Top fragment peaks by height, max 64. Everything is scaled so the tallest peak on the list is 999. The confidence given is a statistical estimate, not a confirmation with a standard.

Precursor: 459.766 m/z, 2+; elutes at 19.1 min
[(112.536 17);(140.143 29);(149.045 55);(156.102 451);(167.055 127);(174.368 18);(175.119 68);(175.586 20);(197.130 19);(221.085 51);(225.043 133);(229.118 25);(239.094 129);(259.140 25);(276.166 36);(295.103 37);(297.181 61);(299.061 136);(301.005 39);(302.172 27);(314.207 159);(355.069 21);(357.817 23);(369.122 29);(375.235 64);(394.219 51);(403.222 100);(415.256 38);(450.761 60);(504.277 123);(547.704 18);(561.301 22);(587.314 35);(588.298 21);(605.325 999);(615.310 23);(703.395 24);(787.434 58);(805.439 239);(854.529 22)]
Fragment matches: 175.119 y1 +R | 276.166 y2 +T | 375.235 y3 +V | 504.277 y4 +E | 605.325 y5 +T | 805.439 y6 +K(lac) | 403.222 y6^2+ | 314.207 b2 +LK(lac) | 415.256 b3 +T | 259.140 y2-NH3 | 587.314 y5-H2O | 588.298 y5-NH3 | 787.434 y6-H2O | 394.219 y6-H2O^2+ | 297.181 b2-NH3 | 450.761 prec-H2O^2+ | 229.118 internal-EV | 302.172 internal-K(lac)T
First choice: LK(lac)TEVTR (prob. 75%); alternatively another sequence or form (prob. 25%)

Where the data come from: The sample was prepared from Frankliniella sp. BIOUG14947-G11. Proteins were subjected to digestion with trypsin. Tandem mass spectra were obtained on Q Exactive HF by means of HCD fragmentation.